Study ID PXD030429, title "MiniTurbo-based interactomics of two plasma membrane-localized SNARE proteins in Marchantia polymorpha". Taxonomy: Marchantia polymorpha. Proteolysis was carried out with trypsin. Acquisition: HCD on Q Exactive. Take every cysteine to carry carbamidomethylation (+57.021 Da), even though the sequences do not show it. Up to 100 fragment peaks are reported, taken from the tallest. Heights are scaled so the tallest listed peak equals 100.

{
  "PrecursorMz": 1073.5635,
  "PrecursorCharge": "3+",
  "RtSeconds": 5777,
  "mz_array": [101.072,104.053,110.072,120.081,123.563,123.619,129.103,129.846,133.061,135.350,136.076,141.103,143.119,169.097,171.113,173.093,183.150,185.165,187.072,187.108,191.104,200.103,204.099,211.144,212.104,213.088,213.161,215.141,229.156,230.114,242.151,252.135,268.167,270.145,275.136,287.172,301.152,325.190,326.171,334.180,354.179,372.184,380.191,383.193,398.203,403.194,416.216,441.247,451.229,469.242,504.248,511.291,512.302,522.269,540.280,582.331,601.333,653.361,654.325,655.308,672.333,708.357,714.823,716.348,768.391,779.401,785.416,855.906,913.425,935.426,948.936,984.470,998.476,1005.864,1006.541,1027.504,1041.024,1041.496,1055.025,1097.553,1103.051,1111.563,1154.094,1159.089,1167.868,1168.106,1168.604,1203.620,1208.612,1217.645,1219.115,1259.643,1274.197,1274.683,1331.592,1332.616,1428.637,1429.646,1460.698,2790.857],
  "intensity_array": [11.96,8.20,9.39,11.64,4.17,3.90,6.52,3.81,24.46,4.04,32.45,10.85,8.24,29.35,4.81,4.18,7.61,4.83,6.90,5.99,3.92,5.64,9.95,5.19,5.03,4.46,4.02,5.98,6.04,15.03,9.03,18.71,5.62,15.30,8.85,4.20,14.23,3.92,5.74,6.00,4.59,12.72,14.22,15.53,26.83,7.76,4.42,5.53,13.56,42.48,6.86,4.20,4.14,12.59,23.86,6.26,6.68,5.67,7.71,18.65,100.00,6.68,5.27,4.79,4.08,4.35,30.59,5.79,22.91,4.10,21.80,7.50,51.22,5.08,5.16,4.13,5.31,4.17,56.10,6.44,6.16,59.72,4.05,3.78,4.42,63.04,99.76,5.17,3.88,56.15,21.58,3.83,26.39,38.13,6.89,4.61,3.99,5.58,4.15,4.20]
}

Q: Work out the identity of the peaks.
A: y1 +N (133.061), y2 +A (204.099), y3 +A (275.136), y4 +Q (403.194), y5 +T (504.248), y7 +PA (672.333), y8 +I (785.416), b2 +AP (169.097), b11 (1259.643), b15++ (855.906), b16++ +D (913.425), b17++ +A (948.936), b18++ +V (998.476), b19++ +L (1055.025), b20++ +L (1111.563), b21++ +L (1168.106), b22++ +V (1217.645), b23++ +I (1274.197), y2-NH3 (187.072), y7-H2O (654.325), y7-NH3 (655.308), y8-NH3 (768.391), b7-H2O (708.357), b10-NH3++ (540.280), b20-NH3++ (1103.051), b21-H2O++ (1159.089), a2 (141.103), internal-AV-CO (143.119), internal-AV (171.113), internal-AT (173.093), internal-PI-CO (183.150), internal-IV-CO (185.165), internal-QA (200.103), internal-PI (211.144), internal-TQ-H2O (212.104), internal-IV (213.161), internal-TQ (230.114), internal-PAT-H2O (252.135), internal-PAT (270.145), internal-ATQ (301.152), internal-PATQ (398.203), internal-PATQA (469.242), Imm-Q (101.072), Imm-H (110.072), Imm-Y (136.076), b21++ isotope (1168.604)

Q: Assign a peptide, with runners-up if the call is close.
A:
1) APIEDSIVRDYAEHNDAVLLLVIPATQAAN: 99%

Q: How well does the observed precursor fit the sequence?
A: The error is +2.1 ppm relative to the theoretical m/z of 1073.5612.

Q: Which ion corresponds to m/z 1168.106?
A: The peak at m/z 1168.106 comes from b21++, that is, the first 21 residues (APIEDSIVRDYAEHNDAVLLL), charge 2+.

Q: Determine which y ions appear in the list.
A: y1, y2, y3, y4, y5, y7 and y8.